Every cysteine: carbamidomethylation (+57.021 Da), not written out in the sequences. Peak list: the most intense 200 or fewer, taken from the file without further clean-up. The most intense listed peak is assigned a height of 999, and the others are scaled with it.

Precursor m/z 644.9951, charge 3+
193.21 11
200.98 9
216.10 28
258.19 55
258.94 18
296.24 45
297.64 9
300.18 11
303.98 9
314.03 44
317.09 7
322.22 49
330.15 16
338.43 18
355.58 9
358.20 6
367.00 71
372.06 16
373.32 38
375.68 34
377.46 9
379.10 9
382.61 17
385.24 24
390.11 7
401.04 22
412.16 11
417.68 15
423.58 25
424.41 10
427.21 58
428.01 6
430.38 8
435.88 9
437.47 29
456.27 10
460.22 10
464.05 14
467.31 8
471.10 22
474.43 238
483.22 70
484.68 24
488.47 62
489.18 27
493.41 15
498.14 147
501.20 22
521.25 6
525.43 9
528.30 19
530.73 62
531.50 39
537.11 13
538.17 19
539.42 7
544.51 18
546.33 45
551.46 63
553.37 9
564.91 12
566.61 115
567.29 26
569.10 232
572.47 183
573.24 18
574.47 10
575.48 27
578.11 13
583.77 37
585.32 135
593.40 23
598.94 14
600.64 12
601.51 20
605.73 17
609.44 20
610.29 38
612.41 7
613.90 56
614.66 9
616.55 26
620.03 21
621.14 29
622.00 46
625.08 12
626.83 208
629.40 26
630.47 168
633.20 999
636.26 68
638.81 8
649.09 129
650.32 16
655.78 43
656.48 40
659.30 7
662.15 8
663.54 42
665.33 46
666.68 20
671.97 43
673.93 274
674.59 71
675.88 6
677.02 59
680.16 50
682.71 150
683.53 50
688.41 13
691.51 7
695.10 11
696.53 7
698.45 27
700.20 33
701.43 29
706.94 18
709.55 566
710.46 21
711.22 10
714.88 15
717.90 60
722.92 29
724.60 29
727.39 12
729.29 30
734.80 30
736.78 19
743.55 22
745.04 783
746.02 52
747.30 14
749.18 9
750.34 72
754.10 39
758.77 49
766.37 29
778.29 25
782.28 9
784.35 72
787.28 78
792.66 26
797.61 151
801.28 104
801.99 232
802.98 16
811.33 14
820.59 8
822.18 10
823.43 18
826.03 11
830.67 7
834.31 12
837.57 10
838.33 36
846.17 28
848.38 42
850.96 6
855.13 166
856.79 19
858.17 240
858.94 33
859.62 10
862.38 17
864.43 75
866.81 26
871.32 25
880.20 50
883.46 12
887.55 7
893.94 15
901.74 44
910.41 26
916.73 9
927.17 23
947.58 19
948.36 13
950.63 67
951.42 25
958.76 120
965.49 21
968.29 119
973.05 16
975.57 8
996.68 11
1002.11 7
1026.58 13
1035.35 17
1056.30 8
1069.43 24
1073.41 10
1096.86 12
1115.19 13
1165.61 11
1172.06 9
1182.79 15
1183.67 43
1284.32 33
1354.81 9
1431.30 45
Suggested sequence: LSILAASQALTNTPDDM[Oxidation]R (secure, 99%)
Precursor error: +0.6 ppm
Intensity explained: 35%
Bond coverage: 11 of 17
Residues whose order the peaks leave open: S7-Q8, N12-T13, P14-R18
Explained peaks: 649.09 (y5), 682.71 (y12^2+), 866.81 (y16^2+), 910.41 (y17^2+), 314.03 (b3), 427.21 (b4), 498.14 (b5), 569.10 (b6), 784.35 (b8), 855.13 (b9), 968.29 (b10), 1069.43 (b11), 846.17 (y7-H2O), 673.93 (y12-H2O^2+), 801.28 (y15-H2O^2+), 566.61 (y10-NH3^2+ or y10-H2O^2+), 630.47 (y11-H2O^2+ or y11-NH3^2+), 709.55 (y13-H2O^2+ or y13-NH3^2+), 745.04 (y14-H2O^2+ or y14-NH3^2+), 858.17 (y16-H2O^2+ or y16-NH3^2+), 428.01 (b4 13C)

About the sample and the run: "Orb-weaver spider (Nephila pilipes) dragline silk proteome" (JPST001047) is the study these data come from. Material from Nephila pilipes was analysed. Recorded for this sample: material: dragline silk. Cleaved with trypsin. Recorded on LTQ Orbitrap. MS2 resolution: low (0.5 m/z tolerance).